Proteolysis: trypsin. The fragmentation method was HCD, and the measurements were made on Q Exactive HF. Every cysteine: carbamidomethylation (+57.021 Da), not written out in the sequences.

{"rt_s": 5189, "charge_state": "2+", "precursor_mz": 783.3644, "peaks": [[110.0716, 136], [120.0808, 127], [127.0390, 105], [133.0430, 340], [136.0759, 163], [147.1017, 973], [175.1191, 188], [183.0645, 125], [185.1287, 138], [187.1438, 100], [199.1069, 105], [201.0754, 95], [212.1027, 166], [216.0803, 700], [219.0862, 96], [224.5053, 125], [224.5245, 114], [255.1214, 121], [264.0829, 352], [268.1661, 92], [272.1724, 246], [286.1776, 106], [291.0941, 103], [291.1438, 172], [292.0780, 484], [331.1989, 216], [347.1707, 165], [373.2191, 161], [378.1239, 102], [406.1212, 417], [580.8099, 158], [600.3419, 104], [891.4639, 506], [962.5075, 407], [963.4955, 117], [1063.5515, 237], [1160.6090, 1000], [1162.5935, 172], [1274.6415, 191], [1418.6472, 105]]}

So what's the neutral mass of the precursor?
1564.714 Da, calculated as (m/z − 1.00728) × 2.

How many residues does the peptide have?
14 residues long.

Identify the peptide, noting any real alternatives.
CMNPTAGSFNITPR
P(correct): 0.99

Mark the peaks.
{"Imm-F": 120.0808, "a1": 133.0430, "y1": 175.1191, "int(PT)": 199.1069, "int(NP)": 212.1027, "a2": 264.0829, "y2": 272.1724, "b2": 292.0780, "y3": 373.2191, "a3": 378.1239, "b3": 406.1212, "y11(2+)": 580.8099, "y5": 600.3419, "y8": 891.4639, "y9": 962.5075, "y10": 1063.5515, "y11": 1160.6090, "y12": 1274.6415}

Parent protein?
Dynein beta chain, flagellar outer arm (ODA4, Q39565), residues 2644 to 2657; it is shared, with other genes numbering 1.

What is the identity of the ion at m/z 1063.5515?
m/z: 1063.5515 | Ion: y10 | Description: the last 10 residues (TAGSFNITPR), charge 1+

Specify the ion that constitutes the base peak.
m/z 1160.6090 is labelled y11, which refers to the last 11 residues (PTAGSFNITPR), charge 1+.